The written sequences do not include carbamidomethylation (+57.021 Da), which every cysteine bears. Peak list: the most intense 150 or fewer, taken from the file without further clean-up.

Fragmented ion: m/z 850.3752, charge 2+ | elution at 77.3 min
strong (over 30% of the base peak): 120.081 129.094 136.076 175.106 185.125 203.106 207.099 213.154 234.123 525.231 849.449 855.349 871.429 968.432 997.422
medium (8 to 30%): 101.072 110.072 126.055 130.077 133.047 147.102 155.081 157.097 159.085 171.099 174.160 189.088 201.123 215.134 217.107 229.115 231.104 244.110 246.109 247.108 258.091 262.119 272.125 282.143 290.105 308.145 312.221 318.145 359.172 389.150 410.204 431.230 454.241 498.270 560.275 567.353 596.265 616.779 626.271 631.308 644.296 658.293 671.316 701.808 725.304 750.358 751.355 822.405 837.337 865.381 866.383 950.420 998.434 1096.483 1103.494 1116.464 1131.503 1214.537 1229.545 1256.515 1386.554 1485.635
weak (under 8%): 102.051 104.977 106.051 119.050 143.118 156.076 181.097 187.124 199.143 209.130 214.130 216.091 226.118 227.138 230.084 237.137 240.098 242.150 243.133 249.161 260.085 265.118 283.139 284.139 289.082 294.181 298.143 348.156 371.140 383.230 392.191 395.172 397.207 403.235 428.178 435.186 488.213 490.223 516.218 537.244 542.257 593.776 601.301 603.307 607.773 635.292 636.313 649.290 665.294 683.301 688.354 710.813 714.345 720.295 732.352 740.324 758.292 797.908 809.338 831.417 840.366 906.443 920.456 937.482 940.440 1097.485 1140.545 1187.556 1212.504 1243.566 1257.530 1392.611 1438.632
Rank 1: NFPPSQDASGDLYTTS
Match probability: 0.85
Mods: none
Calculated monoisotopic mass: 1698.7373 Da
Explained intensity: 23%
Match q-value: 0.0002
Peak identities: 101.072 [Imm-Q]; 106.051 [y1]; 120.081 [Imm-F]; 136.076 [Imm-Y]; 189.088 [y2-H2O]; 207.099 [y2]; 234.123 [a2]; 244.110 [b2-H2O]; 262.119 [b2]; 282.143 [internal-PPS]; 308.145 [y3]; 359.172 [b3]; 410.204 [internal-PPSQ]; 428.178 [internal-PSQD]; 525.231 [internal-PPSQD]; 596.265 [internal-PPSQDA]; 671.316 [b6]; 1116.464 [b11]; 1229.545 [b12]; 1392.611 [b13]; 1438.632 [y14]

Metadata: Biological source: Homo sapiens. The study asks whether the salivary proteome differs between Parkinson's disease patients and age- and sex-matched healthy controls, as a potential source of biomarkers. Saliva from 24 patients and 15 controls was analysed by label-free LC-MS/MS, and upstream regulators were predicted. The sample: material: saliva. Digestion was done with trypsin. MS/MS acquired on Q Exactive.